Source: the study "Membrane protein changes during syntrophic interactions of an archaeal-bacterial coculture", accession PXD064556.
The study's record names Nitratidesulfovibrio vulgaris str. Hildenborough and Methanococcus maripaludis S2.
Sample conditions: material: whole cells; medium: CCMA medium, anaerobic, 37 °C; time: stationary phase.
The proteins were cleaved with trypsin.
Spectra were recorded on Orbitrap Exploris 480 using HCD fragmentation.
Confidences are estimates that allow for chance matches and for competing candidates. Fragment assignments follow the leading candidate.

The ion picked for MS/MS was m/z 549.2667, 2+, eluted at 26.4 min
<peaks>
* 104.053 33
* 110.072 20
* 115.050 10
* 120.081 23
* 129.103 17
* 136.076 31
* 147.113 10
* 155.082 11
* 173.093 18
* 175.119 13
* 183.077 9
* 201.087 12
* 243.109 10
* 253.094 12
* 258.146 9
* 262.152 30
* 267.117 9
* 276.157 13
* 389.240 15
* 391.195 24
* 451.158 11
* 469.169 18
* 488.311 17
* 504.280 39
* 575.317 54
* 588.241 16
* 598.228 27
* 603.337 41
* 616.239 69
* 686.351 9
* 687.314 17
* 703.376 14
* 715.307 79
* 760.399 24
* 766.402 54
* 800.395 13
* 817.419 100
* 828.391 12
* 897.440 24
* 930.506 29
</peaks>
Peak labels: 147.11 -> y1+, 276.16 -> y2+, 389.24 -> y3+, 488.31 -> y4+, 603.34 -> y5+, 766.40 -> y6+, 897.44 -> y7+, 201.09 -> b2+, 129.10 -> y1-H2O+, 258.15 -> y2-H2O+, 183.08 -> b2-H2O+, 173.09 -> a2+, 104.05 -> M immonium, 136.08 -> Y immonium
Candidates:
1) EAMYDVLEK [0.99]
PTMs: none
Elemental formula: C48H76N10O17S
Monoisotopic mass: 1096.5111 Da
Precursor error: +7.1 ppm
Share of listed intensity explained: 30%
Backbone bonds with an ion: 7 of 8
Protein: succinate dehydrogenase (fdrA, Q726C9)
Protein positions: 470-478
Organism: Nitratidesulfovibrio vulgaris
Precursor neutral mass: 1096.519 Da
Order not fixed by the main ion series: E1-A2
Likely co-fragmented peptide: HDDTFVLGGQALESR/3 at m/z 548.94, with 175.12 -> y1+, 253.09 -> b2+, 262.15 -> y2+, 391.20 -> y3+, 469.17 -> b4+, 504.28 -> y4+, 575.32 -> y5+, 616.24 -> b5+, 703.38 -> y6+, 715.31 -> b6+, 760.40 -> y7+, 817.42 -> y8+, 828.39 -> b7+, 930.51 -> y9+